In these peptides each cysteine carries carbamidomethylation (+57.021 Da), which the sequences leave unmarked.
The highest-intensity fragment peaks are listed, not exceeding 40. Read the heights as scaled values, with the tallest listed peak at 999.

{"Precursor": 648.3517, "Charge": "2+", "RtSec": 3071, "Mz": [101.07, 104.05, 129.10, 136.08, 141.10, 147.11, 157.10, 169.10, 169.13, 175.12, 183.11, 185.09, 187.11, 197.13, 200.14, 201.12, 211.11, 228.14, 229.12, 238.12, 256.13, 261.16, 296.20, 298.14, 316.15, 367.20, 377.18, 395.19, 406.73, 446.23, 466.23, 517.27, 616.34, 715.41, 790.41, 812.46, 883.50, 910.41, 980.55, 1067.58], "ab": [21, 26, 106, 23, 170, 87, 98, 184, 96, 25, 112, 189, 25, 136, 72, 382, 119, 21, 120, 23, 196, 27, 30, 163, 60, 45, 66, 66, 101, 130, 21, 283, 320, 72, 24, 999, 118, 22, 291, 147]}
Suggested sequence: EVSPAPVVAGQNK (confidence 0.99)
Molecular formula: C56H94N16O19 | Monoisotopic mass: 1294.6881 Da | Error: +0.6 ppm | Share of listed intensity explained: 92% | Backbone bonds with an ion: 10 of 12 | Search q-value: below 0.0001 | Species: Mus musculus | Observed mass: 1294.689 Da
Peaks accounted for:
- 812.46: y8
- 201.12: a2
- 616.34: y6
- 980.55: y10
- 517.27: y5
- 256.13: int SPA
- 185.09: int SP
- 169.10: int PA
- 141.10: int PA-CO
- 298.14: b3-H2O
- 1067.58: y11
- 197.13: int PV
- 446.23: y4
- 229.12: b2
- 211.11: b2-H2O
- 883.50: y9
- 129.10: y1-H2O
- 406.73: y8++
- 157.10: int SP-CO
- 169.13: int PV-CO
- 147.11: y1
- 715.41: y7
- 395.19: b4-H2O
- 316.15: b3
- 296.20: int PVV
- 261.16: y2
- 187.11: int VS
- 238.12: int SPA-H2O
- 228.14: int VAG
- 101.07: imm(Q)
- 466.23: b5-H2O

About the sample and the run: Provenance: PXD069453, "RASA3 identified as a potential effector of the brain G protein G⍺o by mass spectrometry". Sample: Mus musculus. Sample conditions: material: whole brain lysate immunoprecipitate; treatment: control IgG IP; extract: gel plug in-gel tryptic digest. Proteins were cut into peptides with trypsin. MS instrument: Q Exactive Plus.